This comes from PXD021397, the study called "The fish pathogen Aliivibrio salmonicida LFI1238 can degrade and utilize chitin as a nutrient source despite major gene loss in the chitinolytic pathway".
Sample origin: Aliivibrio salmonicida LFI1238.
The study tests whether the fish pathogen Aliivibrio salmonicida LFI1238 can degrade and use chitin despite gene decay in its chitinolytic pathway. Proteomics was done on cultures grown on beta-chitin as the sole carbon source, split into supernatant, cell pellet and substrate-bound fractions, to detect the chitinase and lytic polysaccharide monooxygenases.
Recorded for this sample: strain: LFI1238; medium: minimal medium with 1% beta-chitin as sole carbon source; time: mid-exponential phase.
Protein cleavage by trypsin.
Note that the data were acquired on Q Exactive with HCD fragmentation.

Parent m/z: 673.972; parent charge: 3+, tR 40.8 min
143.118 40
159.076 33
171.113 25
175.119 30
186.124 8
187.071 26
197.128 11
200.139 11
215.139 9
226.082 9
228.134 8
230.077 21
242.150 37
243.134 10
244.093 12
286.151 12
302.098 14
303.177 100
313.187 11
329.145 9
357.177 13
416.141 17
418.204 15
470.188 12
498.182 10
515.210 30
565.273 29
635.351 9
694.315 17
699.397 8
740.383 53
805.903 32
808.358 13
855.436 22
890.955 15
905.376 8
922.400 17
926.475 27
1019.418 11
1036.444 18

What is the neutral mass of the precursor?
It is 2018.894 Da, since (m/z − 1.00728) × 3 gives that value.

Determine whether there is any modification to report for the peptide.
Negative.

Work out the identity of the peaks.
159.076 [a_2], 175.119 [y_1], 187.071 [b_2], 200.139 [internal NL-CO], 215.139 [internal IE-CO], 226.082 [internal EN-H2O], 228.134 [internal NL], 230.077 [internal DN], 243.134 [internal IE], 244.093 [internal EN], 286.151 [y_2-NH3], 302.098 [b_3], 303.177 [y_2], 329.145 [internal DNV], 357.177 [internal IEN], 416.141 [b_4], 418.204 [y_3], 498.182 [b_5-NH3], 515.210 [b_5], 565.273 [y_4], 694.315 [y_5], 808.358 [y_6], 905.376 [y_7-NH3], 922.400 [y_7], 1019.418 [y_8-NH3], 1036.444 [y_8]

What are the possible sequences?
1. DADNVIENLNNNEFDQR | 0.99

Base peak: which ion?
m/z 303.177, ion y_2, the last 2 residues (QR), charge 1+.

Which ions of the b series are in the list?
b2, b3, b4 and b5.

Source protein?
RNA binding protein (VSAL_I2883, B6ENT0), residues 124 to 140.

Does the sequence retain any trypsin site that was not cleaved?
Zero.